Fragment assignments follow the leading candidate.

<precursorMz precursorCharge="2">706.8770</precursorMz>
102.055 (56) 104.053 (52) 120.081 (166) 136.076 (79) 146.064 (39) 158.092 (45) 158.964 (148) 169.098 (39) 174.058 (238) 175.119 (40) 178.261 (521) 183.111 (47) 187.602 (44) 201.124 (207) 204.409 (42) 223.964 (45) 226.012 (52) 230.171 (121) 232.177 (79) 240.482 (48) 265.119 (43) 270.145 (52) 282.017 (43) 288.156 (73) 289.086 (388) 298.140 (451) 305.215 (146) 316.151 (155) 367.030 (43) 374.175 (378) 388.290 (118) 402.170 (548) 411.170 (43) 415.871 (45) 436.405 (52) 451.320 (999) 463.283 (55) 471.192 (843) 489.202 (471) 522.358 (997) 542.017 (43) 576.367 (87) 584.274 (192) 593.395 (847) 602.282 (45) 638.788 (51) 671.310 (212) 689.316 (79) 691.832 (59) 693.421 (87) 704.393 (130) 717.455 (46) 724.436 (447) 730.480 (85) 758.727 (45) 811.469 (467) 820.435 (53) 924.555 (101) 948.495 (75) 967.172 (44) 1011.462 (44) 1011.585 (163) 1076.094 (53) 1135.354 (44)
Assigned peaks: {"104.053": "imm M", "146.064": "a1", "174.058": "b1", "183.111": "int(IS-H2O)", "201.124": "int(IS)", "270.145": "int(SLS-H2O)", "288.156": "int(SLS)", "289.086": "b2", "298.140": "int(DIS-H2O)", "305.215": "whole tag", "316.151": "int(DIS)", "374.175": "a3", "402.170": "b3", "451.320": "y1", "471.192": "b4-H2O", "489.202": "b4", "522.358": "y2", "576.367": "y3-NH3", "584.274": "b5-H2O", "593.395": "y3", "602.282": "b5", "671.310": "b6-H2O", "689.316": "b6", "724.436": "y4", "811.469": "y5", "924.555": "y6", "1011.585": "y7"}
Candidate: (+42.01)-MDISLSMAAK(+304.21)
Confidence: 99%
Calculated mass: 1411.7376 Da | Mass error: +1.3 ppm | Intensity explained: 76% | Backbone bonds with an ion: 9 of 9 | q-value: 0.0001 | Source protein: Very-long-chain enoyl-CoA reductase (Tecr, A0A5F8MQC8) | Organism: Mus musculus | Observed mass: 1411.739 Da

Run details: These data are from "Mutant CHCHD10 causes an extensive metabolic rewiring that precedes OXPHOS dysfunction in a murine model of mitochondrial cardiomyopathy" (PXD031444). The sample was prepared from Mus musculus. Recorded for this sample: material: heart. Proteins were subjected to digestion with trypsin. The measurements used Orbitrap Fusion Lumos as the mass spectrometer and HCD for fragmentation.